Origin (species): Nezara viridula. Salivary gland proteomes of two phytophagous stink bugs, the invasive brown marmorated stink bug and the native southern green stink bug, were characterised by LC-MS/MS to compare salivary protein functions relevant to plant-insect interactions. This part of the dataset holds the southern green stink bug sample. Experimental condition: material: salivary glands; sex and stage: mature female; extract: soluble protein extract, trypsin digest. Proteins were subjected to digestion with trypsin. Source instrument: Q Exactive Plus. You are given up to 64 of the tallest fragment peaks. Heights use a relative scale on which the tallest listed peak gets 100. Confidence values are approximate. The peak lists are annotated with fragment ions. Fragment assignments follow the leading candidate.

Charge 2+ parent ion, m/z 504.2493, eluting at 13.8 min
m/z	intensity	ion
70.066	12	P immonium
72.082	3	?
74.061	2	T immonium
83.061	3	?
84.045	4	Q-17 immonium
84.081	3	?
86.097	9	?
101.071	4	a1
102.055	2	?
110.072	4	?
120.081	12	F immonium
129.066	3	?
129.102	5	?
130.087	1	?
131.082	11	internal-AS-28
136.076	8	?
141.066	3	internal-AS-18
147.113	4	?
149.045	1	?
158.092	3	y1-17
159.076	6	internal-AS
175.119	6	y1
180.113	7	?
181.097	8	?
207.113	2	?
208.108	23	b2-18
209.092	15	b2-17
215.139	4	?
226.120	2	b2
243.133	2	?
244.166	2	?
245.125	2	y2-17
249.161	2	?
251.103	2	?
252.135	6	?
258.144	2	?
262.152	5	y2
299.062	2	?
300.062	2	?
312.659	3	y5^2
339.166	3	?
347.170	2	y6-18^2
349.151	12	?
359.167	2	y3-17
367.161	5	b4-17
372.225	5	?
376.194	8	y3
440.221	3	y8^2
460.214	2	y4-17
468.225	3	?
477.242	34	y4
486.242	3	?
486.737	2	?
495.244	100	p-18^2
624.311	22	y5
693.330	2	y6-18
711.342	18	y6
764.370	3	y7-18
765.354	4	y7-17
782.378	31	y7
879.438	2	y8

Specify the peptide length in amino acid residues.
A total of 9 residues.

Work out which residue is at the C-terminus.
Arginine, symbol R.

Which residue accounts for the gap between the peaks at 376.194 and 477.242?
A residue mass of 101.048, that of threonine (T), matches the observed gap of 101.048.

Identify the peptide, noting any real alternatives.
QPASFTNSR (0.99)

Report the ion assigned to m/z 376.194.
The peak at m/z 376.194 comes from y3, that is, the last 3 residues (NSR), charge 1+.

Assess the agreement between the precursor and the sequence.
The deviation from the calculated m/z of 504.2489 is +0.8 ppm.

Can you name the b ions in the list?
b2.